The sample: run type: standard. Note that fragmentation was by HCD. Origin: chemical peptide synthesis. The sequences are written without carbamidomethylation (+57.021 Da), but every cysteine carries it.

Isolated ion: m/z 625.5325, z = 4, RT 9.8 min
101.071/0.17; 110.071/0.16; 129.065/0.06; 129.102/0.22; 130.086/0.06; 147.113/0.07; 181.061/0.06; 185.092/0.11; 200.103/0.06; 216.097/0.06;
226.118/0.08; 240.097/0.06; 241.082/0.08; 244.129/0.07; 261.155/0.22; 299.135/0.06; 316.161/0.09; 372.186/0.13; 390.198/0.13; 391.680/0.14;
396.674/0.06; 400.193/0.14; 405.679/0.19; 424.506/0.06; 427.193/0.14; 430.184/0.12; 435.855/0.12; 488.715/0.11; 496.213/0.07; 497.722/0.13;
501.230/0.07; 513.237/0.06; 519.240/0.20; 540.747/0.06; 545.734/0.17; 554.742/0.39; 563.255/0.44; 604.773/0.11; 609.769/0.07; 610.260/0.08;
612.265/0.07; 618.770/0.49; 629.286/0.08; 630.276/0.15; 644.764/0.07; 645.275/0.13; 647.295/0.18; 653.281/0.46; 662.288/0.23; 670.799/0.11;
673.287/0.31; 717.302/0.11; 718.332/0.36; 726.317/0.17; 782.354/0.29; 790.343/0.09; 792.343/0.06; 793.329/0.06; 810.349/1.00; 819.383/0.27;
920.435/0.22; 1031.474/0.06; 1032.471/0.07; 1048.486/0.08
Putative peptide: RNEEGSHPSNQSQQTTAQEENK [almost certain]
Mods: none | Elemental formula: C97H155N35O43 | Calculated mass: 2498.1018 Da | Precursor mass error: -0.4 ppm | Matched intensity: 80% | Neutral mass: 2498.101 Da | Order not shown by the fragments: R1-E3, E4-S6, P8-S9
Ions assigned:
- 101.071: imm Q
- 110.071: imm H
- 129.102: y1-H2O
- 130.086: y1-NH3
- 147.113: y1
- 185.092: internal PS
- 200.103: internal AQ
- 216.097: internal QS
- 244.129: y2-NH3
- 261.155: y2
- 299.135: internal PSN
- 372.186: y3-H2O
- 390.198: y3
- 396.674: b7-H2O++
- 400.193: b3
- 405.679: b7++
- 427.193: internal PSNQ
- 488.715: b9-H2O++
- 497.722: b9++
- 501.230: y4-H2O
- 519.240: y4
- 545.734: b10-H2O++
- 554.742: b10++
- 609.769: b11-H2O++
- 610.260: b11-NH3++
- 618.770: b11++
- 629.286: y5-H2O
- 630.276: y5-NH3
- 647.295: y5
- 653.281: b12-H2O++
- 662.288: b12++
- 673.287: b6
- 717.302: b13-H2O++
- 718.332: y6
- 726.317: b13++
- 782.354: a7
- 790.343: b14++
- 792.343: b7-H2O
- 793.329: b7-NH3
- 810.349: b7
- 819.383: y7
- 920.435: y8
- 1031.474: y9-NH3
- 1032.471: y9-NH3 13C
- 1048.486: y9